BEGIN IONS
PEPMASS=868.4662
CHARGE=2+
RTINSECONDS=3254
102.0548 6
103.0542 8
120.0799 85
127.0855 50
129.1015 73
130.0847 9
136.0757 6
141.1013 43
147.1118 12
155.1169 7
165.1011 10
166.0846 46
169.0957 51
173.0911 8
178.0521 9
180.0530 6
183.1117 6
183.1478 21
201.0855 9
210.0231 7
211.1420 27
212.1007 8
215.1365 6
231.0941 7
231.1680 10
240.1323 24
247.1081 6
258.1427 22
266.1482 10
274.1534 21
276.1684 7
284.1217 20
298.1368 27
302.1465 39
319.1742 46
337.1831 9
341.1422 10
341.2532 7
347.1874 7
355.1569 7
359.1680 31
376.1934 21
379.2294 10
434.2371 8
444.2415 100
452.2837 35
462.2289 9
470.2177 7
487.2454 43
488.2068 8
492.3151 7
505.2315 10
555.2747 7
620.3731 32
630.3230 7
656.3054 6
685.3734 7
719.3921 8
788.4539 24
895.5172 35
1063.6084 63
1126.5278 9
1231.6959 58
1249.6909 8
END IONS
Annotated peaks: 444.24 [y4]; 120.08 [imm. F]; 129.10 [y1-H2O]; 1063.61 [y10]; 1231.70 [y12]; 169.10 [int PA]; 319.17 [b2]; 141.10 [int PA-CO]; 302.15 [b2-NH3]; 452.28 [int PLLQ]; 895.52 [y8]; 620.37 [int PAPLLQ]; 359.17 [b3-NH3]; 298.14 [int EPA]; 211.14 [int PL]; 240.13 [int APA]; 258.14 [y2-H2O]; 376.19 [b3]; 183.15 [int PL-CO]; 284.12 [int GEP]; 147.11 [y1]; 266.15 [int PAP]; 379.23 [int PAPL]; 505.23 [b4]; 201.09 [int AE]; 130.08 [y1-NH3]; 337.18 [int PAPA]; 434.24 [int PAPAP]; 488.21 [b4-NH3]; 173.09 [int AE-CO]; 347.19 [y3]; 492.32 [int PAPLL]; 355.16 [int GEPA]; 555.27 [y5-NH3]; 685.37 [y6]; 656.31 [b6-NH3]; 102.05 [imm. E]
Best match: FK(carb)GEPAPAPLLQPAEK
Confidence in the match: 0.55
Also possible: (carb)-FKGEPAPAPLLQPAEK (prob. 0.35)
Species: Streptomyces coelicolor

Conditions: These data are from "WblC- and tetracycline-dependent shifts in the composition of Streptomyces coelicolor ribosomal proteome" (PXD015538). The sample under study is from Streptomyces coelicolor A3(2). The sample: strain: A3(2); material: 70S ribosome fraction; genotype: wblC deletion mutant; treatment: tetracycline; dose: 0.25 µg/ml; time: 2 h. The digest was prepared with trypsin. Fragment spectra were generated by HCD and measured on Q Exactive.